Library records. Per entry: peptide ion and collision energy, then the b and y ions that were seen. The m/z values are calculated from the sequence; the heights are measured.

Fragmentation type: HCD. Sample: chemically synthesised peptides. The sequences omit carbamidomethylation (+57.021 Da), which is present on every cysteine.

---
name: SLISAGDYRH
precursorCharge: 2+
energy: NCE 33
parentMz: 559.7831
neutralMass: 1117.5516
peak_list:
  156.08: 6  # y1+
  201.12: 58  # b2+
  314.21: 8  # b3+
  359.67: 4  # y6++
  403.18: 8  # y7++
  459.73: 8  # y8++
  475.24: 48  # y3+
  590.27: 4  # y4+
  647.29: 28  # y5+
  718.33: 32  # y6+
  805.36: 100  # y7+
  918.44: 36  # y8+

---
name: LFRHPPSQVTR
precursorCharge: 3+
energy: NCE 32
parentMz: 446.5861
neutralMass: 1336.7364
peak_list:
  175.12: 13  # y1+
  261.16: 2  # b2+
  276.17: 6  # y2+
  277.66: 10  # b4++
  326.19: 10  # b5++
  344.19: 35  # y6++
  374.72: 3  # b6++
  375.24: 12  # y3+
  392.72: 100  # y7++
  417.26: 64  # b3+
  461.25: 3  # y8++
  482.26: 6  # b8++
  503.29: 15  # y4+
  531.80: 3  # b9++
  539.30: 10  # y9++
  554.32: 87  # b4+
  590.33: 42  # y5+
  612.83: 23  # y10++
  651.37: 2  # b5+
  687.38: 92  # y6+
  784.43: 17  # y7+
  921.49: 2  # y8+

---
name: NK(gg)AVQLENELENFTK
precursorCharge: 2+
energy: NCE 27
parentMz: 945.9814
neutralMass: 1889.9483
peak_list:
  147.11: 8  # y1+
  248.16: 13  # y2+
  357.19: 97  # b2+
  395.23: 13  # y3+
  428.23: 73  # b3+
  509.27: 27  # y4+
  527.29: 58  # b4+
  638.31: 28  # y5+
  655.35: 23  # b5+
  691.85: 6  # b11++
  751.40: 24  # y6+
  768.44: 20  # b6+
  872.93: 5  # b14++
  880.44: 23  # y7+
  888.96: 61  # y14++
  897.48: 16  # b7+
  994.48: 34  # y8+
  1123.53: 62  # y9+
  1140.56: 11  # b9+
  1236.61: 68  # y10+
  1253.65: 8  # b10+
  1364.67: 100  # y11+
  1382.69: 7  # b11+
  1463.74: 74  # y12+
  1534.77: 92  # y13+

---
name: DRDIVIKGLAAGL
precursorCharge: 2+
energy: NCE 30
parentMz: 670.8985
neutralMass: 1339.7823
peak_list:
  132.10: 14  # y1+
  189.12: 24  # y2+
  260.16: 14  # y3+
  331.20: 14  # y4+
  387.16: 14  # b3+
  449.26: 19  # b8++
  500.25: 14  # b4+
  501.30: 10  # y6+
  505.80: 14  # b9++
  541.32: 19  # b10++
  576.84: 19  # b11++
  599.31: 52  # b5+
  605.35: 10  # b12++
  613.39: 48  # y12++
  629.40: 24  # y7+
  712.40: 100  # b6+
  742.48: 5  # y8+
  840.49: 48  # b7+
  897.52: 14  # b8+
  1010.60: 19  # b9+
  1081.64: 10  # b10+

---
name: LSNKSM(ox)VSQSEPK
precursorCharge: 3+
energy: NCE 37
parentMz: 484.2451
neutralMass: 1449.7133
peak_list:
  147.11: 17  # y1+
  201.12: 11  # b2+
  244.17: 100  # y2+
  339.17: 3  # b6++
  373.21: 3  # y3+
  460.24: 11  # y4+
  530.29: 5  # b5+
  568.78: 12  # y10++
  588.30: 8  # y5+
  625.81: 3  # y11++
  669.32: 13  # y12++
  675.33: 26  # y6+
  677.33: 7  # b6+
  774.40: 11  # y7+
  921.43: 5  # y8+
  1008.47: 18  # y9+

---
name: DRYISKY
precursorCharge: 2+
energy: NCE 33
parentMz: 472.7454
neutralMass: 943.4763
peak_list:
  182.08: 62  # y1+
  272.14: 23  # b2+
  310.18: 16  # y2+
  318.16: 3  # b5++
  382.21: 4  # b6++
  397.21: 6  # y3+
  415.23: 7  # y6++
  435.20: 33  # b3+
  510.29: 2  # y4+
  548.28: 65  # b4+
  635.31: 100  # b5+
  673.36: 3  # y5+
  763.41: 61  # b6+

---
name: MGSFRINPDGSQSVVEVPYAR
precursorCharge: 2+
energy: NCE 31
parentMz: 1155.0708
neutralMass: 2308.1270
peak_list:
  175.12: 17  # y1+
  246.16: 2  # y2+
  506.27: 23  # y4+
  579.27: 8  # b5+
  605.34: 39  # y5+
  689.31: 6  # b13++
  692.35: 3  # b6+
  734.38: 4  # y6+
  738.85: 3  # b14++
  788.38: 2  # b15++
  806.40: 10  # b7+
  833.45: 5  # y7+
  852.90: 4  # b16++
  902.44: 2  # b17++
  943.99: 2  # y17++
  1017.52: 4  # y18++
  1018.48: 100  # b9+
  1061.04: 4  # y19++
  1147.61: 4  # y10+
  1162.53: 2  # b11+
  1234.64: 2  # y11+
  1290.59: 5  # b12+
  1291.66: 93  # y12+
  1377.62: 7  # b13+
  1476.69: 5  # b14+
  1503.74: 20  # y14+
  1575.76: 3  # b15+
  1617.79: 10  # y15+
  1704.80: 29  # b16+
  1730.87: 5  # y16+
  1803.87: 14  # b17+

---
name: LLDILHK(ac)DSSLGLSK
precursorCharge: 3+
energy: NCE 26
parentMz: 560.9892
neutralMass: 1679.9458
peak_list:
  227.18: 8  # b2+
  234.14: 2  # y2+
  342.20: 3  # b3+
  404.25: 1  # y4+
  557.30: 7  # y10++
  613.84: 8  # y11++
  670.38: 8  # y12++
  691.40: 2  # y7+
  727.90: 100  # y13++
  784.44: 32  # y14++
  806.43: 2  # y8+
  976.53: 3  # y9+
  1113.59: 2  # y10+

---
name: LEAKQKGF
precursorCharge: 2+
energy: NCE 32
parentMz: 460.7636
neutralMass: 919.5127
peak_list:
  166.09: 24  # y1+
  223.11: 19  # y2+
  240.13: 24  # y4++
  243.13: 75  # b2+
  339.70: 37  # y6++
  351.20: 36  # y3+
  479.26: 33  # y4+
  607.36: 31  # y5+
  678.39: 100  # y6+
  807.44: 53  # y7+

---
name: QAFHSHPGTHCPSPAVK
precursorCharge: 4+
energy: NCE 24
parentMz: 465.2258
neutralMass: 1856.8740
peak_list:
  147.11: 23  # y1+
  299.68: 31  # y6++
  354.66: 8  # b6++
  379.70: 46  # y7++
  384.19: 62  # y11+++
  414.27: 31  # y4+
  420.85: 15  # b11+++
  458.89: 15  # y13+++
  504.58: 15  # y14+++
  550.75: 15  # b10++
  553.60: 38  # y15+++
  575.79: 77  # y11++
  577.28: 23  # y16+++
  598.36: 100  # y6+
  758.39: 8  # y7+